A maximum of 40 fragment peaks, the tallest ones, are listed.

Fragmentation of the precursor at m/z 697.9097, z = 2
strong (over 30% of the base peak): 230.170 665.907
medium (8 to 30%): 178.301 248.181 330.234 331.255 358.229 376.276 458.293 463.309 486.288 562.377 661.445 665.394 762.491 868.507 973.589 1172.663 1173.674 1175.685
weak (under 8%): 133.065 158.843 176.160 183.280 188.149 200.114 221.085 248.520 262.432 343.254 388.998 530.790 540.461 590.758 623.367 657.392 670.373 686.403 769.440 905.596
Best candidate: [TMT6plex]-QQM[Oxidation]TVVSK[TMT6plex]
Confidence in the match: secure, 99%
Modifications: a TMT 6/10/11-plex tag on the N-terminus, oxidation on M3 and a TMT 6/10/11-plex tag on K8
Mass error: +3.1 ppm
Share of listed intensity explained: 62%
Backbone bonds with an ion: 7 of 7
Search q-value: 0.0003
Protein match: Aminomethyltransferase, mitochondrial (Amt, Q8CFA2)
Protein positions: 384-391
Neutral mass: 1393.805 Da
Residues whose order the peaks leave open: none
Assignments:
230.170  cleaved tag
330.234  a1
358.229  b1
376.276  y1
458.293  a2
463.309  y2
486.288  b2
562.377  y3
661.445  y4
665.907  precursor-CH4SO^2
670.373  b4-CH4SO
762.491  y5
769.440  b5-CH4SO
868.507  b6-CH4SO
973.589  y7-CH4SO

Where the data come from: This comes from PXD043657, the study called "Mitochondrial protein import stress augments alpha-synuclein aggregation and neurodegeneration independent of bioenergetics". The specimen is from Mus musculus. Experimental condition: material: spinal cord, Triton X-100 insoluble fraction; extract: 0.5% Triton X-100 insoluble fraction. Proteins were proteolysed with trypsin. Run on Orbitrap Fusion Lumos.